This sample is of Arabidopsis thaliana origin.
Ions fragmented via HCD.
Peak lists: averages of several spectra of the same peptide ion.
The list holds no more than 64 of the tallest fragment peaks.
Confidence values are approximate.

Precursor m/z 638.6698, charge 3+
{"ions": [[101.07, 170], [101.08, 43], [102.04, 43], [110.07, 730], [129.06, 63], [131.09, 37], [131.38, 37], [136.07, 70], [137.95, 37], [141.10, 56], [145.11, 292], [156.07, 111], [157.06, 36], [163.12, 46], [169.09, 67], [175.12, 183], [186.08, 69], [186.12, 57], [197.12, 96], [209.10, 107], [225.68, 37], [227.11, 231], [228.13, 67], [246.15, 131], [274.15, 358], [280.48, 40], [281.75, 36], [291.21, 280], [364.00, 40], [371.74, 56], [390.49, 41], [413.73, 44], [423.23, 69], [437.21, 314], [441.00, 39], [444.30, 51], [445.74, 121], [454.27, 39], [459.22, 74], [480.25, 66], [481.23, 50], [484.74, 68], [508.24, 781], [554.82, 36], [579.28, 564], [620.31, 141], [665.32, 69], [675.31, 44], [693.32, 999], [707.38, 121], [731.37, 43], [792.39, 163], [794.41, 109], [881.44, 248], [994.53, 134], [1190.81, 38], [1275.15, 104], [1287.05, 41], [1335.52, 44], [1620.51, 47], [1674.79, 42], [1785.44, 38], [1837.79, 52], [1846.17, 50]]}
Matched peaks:
101.07,immonium Q
110.07,immonium H
129.06,internal-GA
136.07,immonium Y
145.11,tag ion
186.08,internal-AN
197.12,internal-PV
209.10,y2-H2O+
227.11,y2+
228.13,internal-VQ
246.15,a1+
274.15,b1+
423.23,y4+
437.21,b2+
480.25,a3+
508.24,b3+
579.28,b4+
665.32,a5+
675.31,b5-H2O+
693.32,b5+
707.38,y7+
792.39,b6+
794.41,y8+
881.44,y9+
994.53,y10+
Likeliest peptide: (itraq4)-EYAANVQLSSGARPVHA, probability 99%
Mods: an iTRAQ 4-plex tag on the N-terminus | Elemental formula: C80[13C]3H132N25[15N]O26 | Calculated mass: 1912.9877 Da | Matched intensity: 71% | Backbone bonds with an ion: 12 of 16 | From protein: 1-deoxy-D-xylulose 5-phosphate reductoisomerase, chloroplastic (DXR, Q9XFS9) | Position in protein: 461-477 | Taxon: Arabidopsis thaliana | Order not shown by the fragments: G11-R13, P14-V15, H16-A17